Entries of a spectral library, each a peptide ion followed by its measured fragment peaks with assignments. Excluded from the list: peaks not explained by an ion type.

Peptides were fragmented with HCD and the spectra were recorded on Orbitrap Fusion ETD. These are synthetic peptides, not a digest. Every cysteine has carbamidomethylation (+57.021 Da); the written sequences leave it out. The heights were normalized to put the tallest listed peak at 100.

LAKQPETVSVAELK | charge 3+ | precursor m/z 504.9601
101.071 5 imm(Q)
129.102 28 y1-H2O
130.086 4 y1-NH3
147.113 10 y1
157.134 20 a2
159.113 25 internal-VS-CO
173.128 9 internal-TV-CO
185.128 17 b2
187.108 13 internal-VS
200.140 8 internal-AK
201.087 5 internal-AE
201.123 7 internal-TV
227.102 5 internal-PE
240.134 5 internal-SVA-H2O
257.161 4 internal-KQ
258.145 4 internal-SVA
260.197 24 y2
328.150 5 internal-PET
328.198 14 internal-AKQ
334.193 8 b6 2+
371.229 7 y3-H2O
375.711 8 b7-H2O 2+
384.716 8 b7 2+
387.185 12 internal-SVAE
389.240 7 y3
441.281 20 b4
460.276 36 y4
483.253 7 internal-KQPE
536.796 5 y10 2+
559.346 21 y5
591.822 6 y11-H2O 2+
646.377 100 y6
655.868 6 y12-H2O 2+
656.360 7 y12-NH3 2+
664.870 38 y12 2+
667.373 6 b6
700.391 13 y13 2+
745.445 26 y7
750.415 14 b7-H2O
768.427 18 b7
828.480 4 y8-H2O
846.494 30 y8
1054.579 7 y10-H2O
1072.589 28 y10
Reliability: very high, 99%

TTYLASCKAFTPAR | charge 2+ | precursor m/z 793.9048
120.080 7 imm(F)
136.076 32 imm(Y)
175.121 16 y1
185.092 6 b2-H2O
203.103 17 b2
249.159 8 internal-YL-CO
277.154 9 internal-YL
326.183 6 y3-NH3
343.209 33 y3
348.155 61 b3-H2O
366.165 34 b3
378.201 4 internal-TYL
444.257 25 y4
451.255 8 a4
461.240 7 b4-H2O
479.251 16 b4
519.260 9 y9 2+
522.294 5 a5
532.276 8 b5-H2O
550.288 7 b5
554.783 23 y10 2+
591.326 23 y5
611.323 32 y11 2+
662.361 47 y6
692.856 70 y12 2+
784.898 41 p-H2O 2+
790.457 26 y7
950.485 37 y8
996.481 11 b9
1037.519 100 y9
1108.558 100 y10
1143.559 8 b10
1221.642 33 y11
1384.710 15 y12
Reliability: very high, 99%

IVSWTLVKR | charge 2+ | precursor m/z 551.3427
159.092 3 imm(W)
175.120 10 y1
185.165 53 a2
187.108 1 internal-VS
213.160 26 b2
246.124 5 internal-SW-CO
274.119 4 internal-SW
282.181 3 b3-H2O
300.193 7 b3
303.214 4 y2
401.749 5 y6 2+
402.285 5 y3
436.262 6 y7-H2O 2+
445.266 40 y7 2+
485.796 4 y8-H2O 2+
494.801 18 y8 2+
515.366 10 y4
616.415 25 y5
802.495 17 y6
871.515 3 y7-H2O
872.507 2 y7-NH3
889.525 100 y7
988.597 10 y8
Reliability: very high, 99%

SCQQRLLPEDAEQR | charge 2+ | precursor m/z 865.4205
101.070 3 imm(Q)
112.087 1 imm(R-NH3)
175.119 22 y1
248.069 3 b2
286.150 4 y2-NH3
303.177 54 y2
432.222 2 y3
503.258 100 y4
613.834 2 y10 2+
618.280 13 y5
660.281 7 b5
741.886 3 y12 2+
756.336 3 b6-NH3
773.362 3 b6
827.353 9 y7-NH3
844.383 47 y7
856.411 9 p-H2O 2+
856.908 43 p-NH3 2+
858.464 4 a7
869.429 4 b7-NH3
886.455 35 b7
957.470 10 y8
1070.545 10 y9
1071.562 7 y9 iso1
1112.555 13 b9
1209.625 3 y10-NH3
1227.580 74 b10
1427.654 22 b12
1428.644 23 b12 iso1
1555.705 3 b13
1556.688 3 b13 iso1
Reliability: very high, 99%